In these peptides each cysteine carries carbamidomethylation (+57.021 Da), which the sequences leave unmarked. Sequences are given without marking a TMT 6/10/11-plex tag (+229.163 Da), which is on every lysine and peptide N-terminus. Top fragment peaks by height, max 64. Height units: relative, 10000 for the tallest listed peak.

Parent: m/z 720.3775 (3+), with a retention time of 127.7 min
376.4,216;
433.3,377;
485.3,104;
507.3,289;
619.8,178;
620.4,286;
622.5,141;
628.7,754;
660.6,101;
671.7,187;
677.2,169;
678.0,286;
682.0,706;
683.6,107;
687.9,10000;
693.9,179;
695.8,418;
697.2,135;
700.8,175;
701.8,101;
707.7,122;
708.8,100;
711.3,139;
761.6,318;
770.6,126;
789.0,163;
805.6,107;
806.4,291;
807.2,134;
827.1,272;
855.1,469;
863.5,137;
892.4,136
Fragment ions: 376.4 = y1, 507.3 = y2, 620.4 = y3, 806.4 = y5, 827.1 = b12^2, 687.9 = prec-98^3
Match: SVS[+79.9663]QERLEDSVLMK
Confidence in the match: 55%
Also possible: S[+79.9663]VSQERLEDSVLMK - 40%
Neutral mass: 2158.111 Da

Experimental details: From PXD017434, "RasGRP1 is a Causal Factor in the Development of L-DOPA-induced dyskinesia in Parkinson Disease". Sample from Mus musculus. The study asks how striatal RasGRP1 contributes to L-DOPA-induced dyskinesia in a 6-hydroxydopamine lesioned mouse model of Parkinson disease. Striatum from wild type and RasGRP1 knockout mice treated with L-DOPA was analysed by TMT-labelled phosphoproteomics, with both genotypes multiplexed in each plex. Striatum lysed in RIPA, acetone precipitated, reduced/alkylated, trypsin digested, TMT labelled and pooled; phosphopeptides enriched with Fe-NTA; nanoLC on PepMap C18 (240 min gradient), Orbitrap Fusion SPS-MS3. Sample conditions: material: striatum; treatment: L-DOPA; extract: phosphopeptide enrichment (Fe-NTA). For digestion, trypsin was used. Instrument = Orbitrap Fusion; fragmentation = CID. Expect fragment mass errors of up to 0.5 m/z.